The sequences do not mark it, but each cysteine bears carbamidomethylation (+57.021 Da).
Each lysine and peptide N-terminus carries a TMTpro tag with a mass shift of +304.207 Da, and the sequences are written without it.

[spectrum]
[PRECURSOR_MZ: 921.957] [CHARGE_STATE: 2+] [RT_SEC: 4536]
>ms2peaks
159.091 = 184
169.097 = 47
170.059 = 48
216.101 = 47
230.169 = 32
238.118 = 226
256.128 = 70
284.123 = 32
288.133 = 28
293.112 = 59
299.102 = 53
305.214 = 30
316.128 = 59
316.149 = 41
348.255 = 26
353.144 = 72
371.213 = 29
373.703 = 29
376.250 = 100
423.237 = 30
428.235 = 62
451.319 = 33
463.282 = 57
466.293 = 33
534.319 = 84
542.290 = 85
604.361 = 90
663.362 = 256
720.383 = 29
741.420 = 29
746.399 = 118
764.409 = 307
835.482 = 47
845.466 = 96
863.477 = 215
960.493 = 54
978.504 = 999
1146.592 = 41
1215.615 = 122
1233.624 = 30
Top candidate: ASAETVDPASLWEY
Confidence: 99%
PTMs: only the fixed ones
Chemical formula: C77[13C]7H124N16[15N]2O28
Calculated monoisotopic mass: 1841.9008 Da
Matched intensity: 83%
Protein: Fascin (FSCN1, Q16658)
Location: 480-493
Taxon: Homo sapiens
Observed mass: 1841.899 Da
Fragment assignments:
159.091 imm(W)
169.097 internal PA
238.118 internal PAS-H2O
256.128 internal PAS
284.123 internal DPA
288.133 internal WE-CO
293.112 y2-H2O
305.214 intact tag
316.128 internal WE
316.149 internal TVD
348.255 a1
376.250 b1
463.282 b2
534.319 b3
663.362 b4
746.399 b5-H2O
764.409 b5
835.482 a6
845.466 b6-H2O
863.477 b6
960.493 b7-H2O
978.504 b7
1146.592 b9
1215.615 b10-H2O
1233.624 b10

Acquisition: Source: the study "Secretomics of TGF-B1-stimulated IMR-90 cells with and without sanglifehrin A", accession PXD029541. Sampled organism(s): Homo sapiens. Sample conditions: strain: IMR-90; material: lung fibroblast culture supernatant (secretome); method: TMT multiplexed, Orbitrap Fusion Lumos; extract: tryptic peptides. For digestion, trypsin was used.